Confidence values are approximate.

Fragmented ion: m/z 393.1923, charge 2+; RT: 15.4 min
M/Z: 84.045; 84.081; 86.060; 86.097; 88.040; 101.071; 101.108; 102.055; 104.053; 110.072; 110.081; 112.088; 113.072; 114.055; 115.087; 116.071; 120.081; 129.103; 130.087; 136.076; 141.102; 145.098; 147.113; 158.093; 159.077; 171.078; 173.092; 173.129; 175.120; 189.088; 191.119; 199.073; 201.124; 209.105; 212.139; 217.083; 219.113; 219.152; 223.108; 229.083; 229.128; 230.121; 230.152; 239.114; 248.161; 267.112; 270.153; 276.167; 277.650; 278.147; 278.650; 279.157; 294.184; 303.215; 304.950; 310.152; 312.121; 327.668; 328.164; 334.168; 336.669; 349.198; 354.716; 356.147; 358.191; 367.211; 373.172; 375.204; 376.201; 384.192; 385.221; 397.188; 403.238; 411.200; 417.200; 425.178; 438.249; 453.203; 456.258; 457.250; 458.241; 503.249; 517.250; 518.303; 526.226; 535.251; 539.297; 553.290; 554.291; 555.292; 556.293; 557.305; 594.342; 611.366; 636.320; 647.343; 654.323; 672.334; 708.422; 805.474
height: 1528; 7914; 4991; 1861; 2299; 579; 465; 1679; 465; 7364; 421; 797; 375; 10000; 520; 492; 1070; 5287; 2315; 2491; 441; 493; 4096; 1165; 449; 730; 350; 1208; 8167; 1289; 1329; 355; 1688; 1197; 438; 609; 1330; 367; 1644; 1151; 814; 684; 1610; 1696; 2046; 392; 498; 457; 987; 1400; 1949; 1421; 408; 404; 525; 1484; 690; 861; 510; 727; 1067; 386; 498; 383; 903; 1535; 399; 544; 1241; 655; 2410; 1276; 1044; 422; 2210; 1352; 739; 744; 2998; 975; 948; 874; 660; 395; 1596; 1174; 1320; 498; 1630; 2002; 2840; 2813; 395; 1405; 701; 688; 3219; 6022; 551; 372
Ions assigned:
147.113: y1 +K
248.161: y2 +T
385.221: y3 +H
456.258: y4 +A
557.305: y5 +T
279.157: y5(2+)
672.334: y6 +D
336.669: y6(2+)
114.055: b1 +(+42.01)-A
229.083: b2 +D
129.103: y1-H2O
130.087: y1-NH3
230.152: y2-H2O
367.211: y3-H2O
438.249: y4-H2O
539.297: y5-H2O
270.153: y5-H2O(2+)
654.323: y6-H2O
327.668: y6-H2O(2+)
312.121: b3-H2O
86.060: a1
384.192: parent-H2O(2+)
310.152: TAH internal
411.200: TAHT internal
425.178: DTAH internal
84.081: imm. K-NH3
88.040: imm. D
101.108: imm. K
110.072: imm. H
Leading candidate: (+42.01)-ADTAHTK
Confidence in the match: 0.99
Next best: nothing close
Modified residues: acetylation on the N-terminus | Molecular formula: C32H52N10O13 | Monoisotopic mass: 784.3715 Da | Precursor mass error: -1.9 ppm | Share of listed intensity explained: 52% | Cleavages seen: 6 of 6 | Order not fixed by the main ion series: none

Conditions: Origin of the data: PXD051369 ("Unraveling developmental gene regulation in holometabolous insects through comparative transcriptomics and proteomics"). Species: Bombyx mori. Recorded for this sample: material: whole animal; time: pupa, day 3 post-pupation; stage: pupa. Digest: trypsin. Fragmentation: HCD; instrument: Orbitrap Exploris 480.